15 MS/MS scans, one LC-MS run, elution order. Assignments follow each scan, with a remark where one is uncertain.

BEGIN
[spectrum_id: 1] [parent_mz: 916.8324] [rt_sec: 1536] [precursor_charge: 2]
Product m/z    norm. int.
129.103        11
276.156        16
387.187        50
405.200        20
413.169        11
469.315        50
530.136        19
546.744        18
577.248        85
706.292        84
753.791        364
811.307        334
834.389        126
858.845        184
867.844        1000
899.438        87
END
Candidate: IDS(ph)DDDEEKEGDEEK, 0.99
Elemental formula: C68H106N17O40P
Bonds covered: 6 of 14
Explained peaks:
- y2, 276.156
- y3, 405.200
- y5, 577.248
- y6, 706.292
- y7, 834.389
- y9(2+), 546.744
- y1-18, 129.103
- y3-18, 387.187
- y13-98(2+), 753.791
- y14-98(2+), 811.307
- b4-98, 413.169
- prec-98(2+), 867.844

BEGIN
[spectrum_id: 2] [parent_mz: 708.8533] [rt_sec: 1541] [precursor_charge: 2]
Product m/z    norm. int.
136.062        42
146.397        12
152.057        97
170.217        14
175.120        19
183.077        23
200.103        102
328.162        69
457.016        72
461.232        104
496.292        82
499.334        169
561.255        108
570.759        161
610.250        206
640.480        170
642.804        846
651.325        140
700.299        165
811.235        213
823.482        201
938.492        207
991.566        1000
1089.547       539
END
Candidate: AQQPAPASS(ph)PVKR, 0.75 / AQQPAPAS(ph)SPVKR, 0.15
Explained peaks, assuming the first:
- y1, 175.120
- y4, 499.334
- y8(2+), 461.232
- y10, 1089.547
- b2, 200.103
- b3, 328.162
- y8-98, 823.482
- y10-98, 991.566
- y10-98(2+), 496.292
- b2-17, 183.077

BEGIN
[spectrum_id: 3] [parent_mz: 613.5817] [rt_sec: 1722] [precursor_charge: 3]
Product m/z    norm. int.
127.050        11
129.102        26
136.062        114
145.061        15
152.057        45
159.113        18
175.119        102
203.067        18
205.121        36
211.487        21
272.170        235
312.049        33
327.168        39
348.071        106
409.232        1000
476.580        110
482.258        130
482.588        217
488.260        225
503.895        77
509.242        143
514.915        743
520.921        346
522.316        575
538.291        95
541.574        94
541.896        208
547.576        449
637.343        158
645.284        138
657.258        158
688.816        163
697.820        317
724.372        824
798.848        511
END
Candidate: GSSDGRGS(ph)DSESDLPHR, 0.55 / GSSDGRGSDS(ph)ESDLPHR, 0.25 / GSS(ph)DGRGSDSESDLPHR, 0.10
Explained peaks, assuming the first:
- y1, 175.119
- y3, 409.232
- y3(2+), 205.121
- y4, 522.316
- y5, 637.343
- y6, 724.372
- b2, 145.061
- y13-98(2+), 697.820
- y15-98(2+), 798.848
- b2-18, 127.050
- int(SD), 203.067

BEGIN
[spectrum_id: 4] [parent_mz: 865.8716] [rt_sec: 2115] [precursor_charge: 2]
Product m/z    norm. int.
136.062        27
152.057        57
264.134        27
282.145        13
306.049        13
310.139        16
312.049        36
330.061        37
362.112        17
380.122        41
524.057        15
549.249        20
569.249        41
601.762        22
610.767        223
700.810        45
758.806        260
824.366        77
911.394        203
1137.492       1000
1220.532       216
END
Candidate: LTPTT(ph)PESSSTGTEDK, 0.90
Elemental formula: C67H112N17O34P
Bonds covered: 5 of 15
Explained peaks:
- y5, 549.249
- y8, 824.366
- y9, 911.394
- y11, 1137.492
- y11(2+), 569.249
- y14(2+), 758.806
- y12-98, 1220.532
- y12-98(2+), 610.767
- int(PTT(ph)-18), 362.112
- int(PTT(ph)), 380.122

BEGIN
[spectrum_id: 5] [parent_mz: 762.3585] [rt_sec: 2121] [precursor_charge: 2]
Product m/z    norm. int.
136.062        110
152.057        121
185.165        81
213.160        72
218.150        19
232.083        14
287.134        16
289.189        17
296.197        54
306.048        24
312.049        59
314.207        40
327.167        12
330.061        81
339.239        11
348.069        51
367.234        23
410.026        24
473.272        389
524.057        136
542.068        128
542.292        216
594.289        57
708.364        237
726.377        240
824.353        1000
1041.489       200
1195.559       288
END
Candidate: VLTANSNPSS(ph)PSAAK, 0.95
Elemental formula: C60H103N18O26P
Bonds covered: 6 of 14
Explained peaks:
- y2, 218.150
- y3, 289.189
- y5, 473.272
- y8, 824.353
- b2, 213.160
- b3, 314.207
- y6-98, 542.292
- y8-98, 726.377
- y11-98, 1041.489
- b3-18, 296.197
- b4-18, 367.234
- a2, 185.165
- int(TAN), 287.134
- int(PSAA), 327.167

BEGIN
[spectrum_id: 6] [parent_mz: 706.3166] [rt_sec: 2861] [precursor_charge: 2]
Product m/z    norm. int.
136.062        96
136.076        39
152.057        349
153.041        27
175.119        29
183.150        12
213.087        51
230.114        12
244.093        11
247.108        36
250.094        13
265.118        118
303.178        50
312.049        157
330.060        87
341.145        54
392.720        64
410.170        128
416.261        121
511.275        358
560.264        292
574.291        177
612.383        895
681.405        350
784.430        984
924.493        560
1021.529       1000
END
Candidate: EYPDQS(ph)PVLQR, 0.95
Elemental formula: C58H91N16O23P
Bonds covered: 5 of 10
Explained peaks:
- y1, 175.119
- y2, 303.178
- y3, 416.261
- y5, 612.383
- y9(2+), 560.264
- y6-98, 681.405
- y8-98, 924.493
- y9-98(2+), 511.275
- a2, 265.118
- int(PD), 213.087
- int(DQ), 244.093
- int(PDQ), 341.145
- imm(Y), 136.076

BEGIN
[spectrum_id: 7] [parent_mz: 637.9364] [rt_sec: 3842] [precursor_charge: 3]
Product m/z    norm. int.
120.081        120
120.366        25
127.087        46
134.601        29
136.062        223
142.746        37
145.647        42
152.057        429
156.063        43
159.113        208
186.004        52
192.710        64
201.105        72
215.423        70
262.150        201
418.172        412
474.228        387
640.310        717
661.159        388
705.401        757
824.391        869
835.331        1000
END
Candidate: GSQGTSPFPMSPPS(ph)PDSR, 0.90
Elemental formula: C77H119N22O31PS
Bonds covered: 3 of 17
Explained peaks:
- y2, 262.150
- y4, 474.228
- y7, 835.331
- y7(2+), 418.172
- y6-98, 640.310
- y8-98, 824.391
- imm(F), 120.081

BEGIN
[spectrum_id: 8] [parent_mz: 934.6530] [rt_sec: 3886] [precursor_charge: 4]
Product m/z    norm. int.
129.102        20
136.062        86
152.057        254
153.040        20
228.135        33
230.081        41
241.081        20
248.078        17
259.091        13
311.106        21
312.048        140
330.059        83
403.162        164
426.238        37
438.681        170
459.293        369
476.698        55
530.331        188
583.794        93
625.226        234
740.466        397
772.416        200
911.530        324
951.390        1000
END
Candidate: YM(ox)AENPTAGVVQEEEEDNLEYDS(ph)DGNPIAPSKK, 0.25 / YM(ox)AENPT(ph)AGVVQEEEEDNLEYDSDGNPIAPSKK, 0.20 / YM(ox)AENPTAGVVQEEEEDNLEY(ph)DSDGNPIAPSKK, 0.10
Explained peaks, assuming the first:
- y4, 459.293
- y5, 530.331
- y7, 740.466
- y9, 911.530
- b2, 311.106
- b5, 625.226
- b9, 951.390
- y1-18, 129.102
- int(VQ), 228.135
- int(EE-18), 241.081
- int(EE), 259.091
- int(PTAGV), 426.238

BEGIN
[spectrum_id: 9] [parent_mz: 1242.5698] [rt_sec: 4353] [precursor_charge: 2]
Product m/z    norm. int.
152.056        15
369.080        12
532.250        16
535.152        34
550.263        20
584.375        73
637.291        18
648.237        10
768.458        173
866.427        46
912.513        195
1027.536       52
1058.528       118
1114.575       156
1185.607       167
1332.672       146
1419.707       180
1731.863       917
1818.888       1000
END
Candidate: NSS(ph)PSISPNTSFASDGSPSPLGGIK, 0.70 / NS(ph)SPSISPNTSFASDGSPSPLGGIK, 0.20
Explained peaks, assuming the first:
- y6, 584.375
- y8, 768.458
- y10, 912.513
- y11, 1027.536
- y12, 1114.575
- y13, 1185.607
- y14, 1332.672
- y15, 1419.707
- y18, 1731.863
- y18(2+), 866.427
- y19, 1818.888
- y22(2+), 1058.528
- b3, 369.080
- b5-18, 535.152
- b6-18, 648.237

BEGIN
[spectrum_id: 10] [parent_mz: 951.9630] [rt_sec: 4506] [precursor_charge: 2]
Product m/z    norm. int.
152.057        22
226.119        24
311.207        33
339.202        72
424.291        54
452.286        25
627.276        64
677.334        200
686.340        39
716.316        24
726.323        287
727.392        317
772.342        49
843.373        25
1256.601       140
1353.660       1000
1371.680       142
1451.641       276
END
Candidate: LPGALPPYAES(ph)PPC(cam)VVR, 0.90
Elemental formula: C83H132N21O26PS
Bonds covered: 3 of 16
Explained peaks:
- y6, 727.392
- y12, 1451.641
- y12(2+), 726.323
- b4, 339.202
- b5, 452.286
- y11-98, 1256.601
- y12-98, 1353.660
- y12-98(2+), 677.334
- a4, 311.207
- a5, 424.291
- int(PGA), 226.119

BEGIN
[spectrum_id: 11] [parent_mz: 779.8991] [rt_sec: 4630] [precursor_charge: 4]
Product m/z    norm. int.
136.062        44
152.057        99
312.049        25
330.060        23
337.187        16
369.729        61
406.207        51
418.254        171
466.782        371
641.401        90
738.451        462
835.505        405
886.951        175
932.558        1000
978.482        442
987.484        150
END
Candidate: NSPGLGSLVS(ph)PHGPHMPPAASIPPPPGLGGIK, 0.25 / NS(ph)PGLGSLVSPHGPHMPPAASIPPPPGLGGIK, 0.25 / NSPGLGS(ph)LVSPHGPHMPPAASIPPPPGLGGIK, 0.05
Explained peaks, assuming the first:
- y7, 641.401
- y8, 738.451
- y8(2+), 369.729
- y9, 835.505
- y9(2+), 418.254
- y10, 932.558
- y10(2+), 466.782
- b21-98(2+), 987.484
- int(PPAA), 337.187

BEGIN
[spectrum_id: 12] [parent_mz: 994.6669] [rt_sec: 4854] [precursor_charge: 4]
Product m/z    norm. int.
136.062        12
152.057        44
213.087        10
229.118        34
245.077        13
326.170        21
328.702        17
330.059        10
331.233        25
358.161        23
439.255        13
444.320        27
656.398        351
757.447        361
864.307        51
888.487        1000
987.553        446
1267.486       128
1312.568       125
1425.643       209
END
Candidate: IDEPNTPYHNMIGDDEDAYS(ph)DSEGNEVMTPDILAK, 0.45 / IDEPNTPYHNMIGDDEDAYSDS(ph)EGNEVMTPDILAK, 0.45
Explained peaks, assuming the first:
- y3, 331.233
- y4, 444.320
- y6, 656.398
- y6(2+), 328.702
- y7, 757.447
- y8, 888.487
- y9, 987.553
- b2, 229.118
- b3, 358.161
- b11, 1312.568
- b12, 1425.643
- y23-17(2+), 1267.486
- int(PD), 213.087
- int(DE), 245.077
- int(PDI), 326.170
- int(PDIL), 439.255

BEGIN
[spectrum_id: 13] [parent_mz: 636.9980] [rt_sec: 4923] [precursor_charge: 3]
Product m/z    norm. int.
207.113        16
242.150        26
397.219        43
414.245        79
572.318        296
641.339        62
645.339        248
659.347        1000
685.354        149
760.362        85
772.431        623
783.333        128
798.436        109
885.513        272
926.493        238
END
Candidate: S(ph)KSEASLLQLLSGTPAAR, 0.35 / SKS(ph)EASLLQLLSGTPAAR, 0.35 / SKSEAS(ph)LLQLLSGTPAAR, 0.15
Explained peaks, assuming the first:
- y4, 414.245
- y6, 572.318
- y7, 659.347
- y8, 772.431
- y9, 885.513
- b7, 783.333
- y4-17, 397.219
- y7-18, 641.339
- b7-98, 685.354
- b8-98, 798.436
- b9-98, 926.493
- int(LQ), 242.150

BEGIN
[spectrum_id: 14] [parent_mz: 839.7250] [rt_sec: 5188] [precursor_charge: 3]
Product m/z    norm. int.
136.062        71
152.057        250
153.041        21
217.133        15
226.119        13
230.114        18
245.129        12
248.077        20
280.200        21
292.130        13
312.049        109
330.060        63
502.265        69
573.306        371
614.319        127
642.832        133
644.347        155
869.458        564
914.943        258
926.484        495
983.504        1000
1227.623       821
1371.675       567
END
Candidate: (ac)-ST(ph)PPLAPTGMASGPFGGPQAQQAAR, 0.65 / (ac)-S(ph)TPPLAPTGMASGPFGGPQAQQAAR, 0.25
Explained peaks, assuming the first:
- y5, 573.306
- y6, 644.347
- y8, 869.458
- y9, 926.484
- y10, 983.504
- y12, 1227.623
- y12(2+), 614.319
- y13(2+), 642.832
- y14, 1371.675
- y19(2+), 914.943
- int(PF-28), 217.133
- int(PQ), 226.119
- int(PF), 245.129

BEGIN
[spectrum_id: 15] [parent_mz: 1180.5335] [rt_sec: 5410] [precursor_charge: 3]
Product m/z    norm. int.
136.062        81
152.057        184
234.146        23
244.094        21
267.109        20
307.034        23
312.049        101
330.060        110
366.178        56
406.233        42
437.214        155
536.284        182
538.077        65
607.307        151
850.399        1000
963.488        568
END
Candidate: (ac)-SHVAVENALGLDQQFAGLDLNSS(ph)DNQSGGSTASK, 0.35 / (ac)-SHVAVENALGLDQQFAGLDLNS(ph)SDNQSGGSTASK, 0.30 / (ac)-SHVAVENALGLDQQFAGLDLNSSDNQS(ph)GGSTASK, 0.20
Explained peaks, assuming the first:
- y2, 234.146
- y4, 406.233
- y7, 607.307
- b2, 267.109
- b3, 366.178
- b4, 437.214
- b5, 536.284
- b8, 850.399
- b9, 963.488
- int(EN), 244.094

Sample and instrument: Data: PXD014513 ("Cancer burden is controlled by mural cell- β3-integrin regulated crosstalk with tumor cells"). The material is from Mus musculus. The sample: extract: TiO2 phosphopeptide enrichment. Proteins were subjected to digestion with trypsin. The measurements were made on Q Exactive Plus.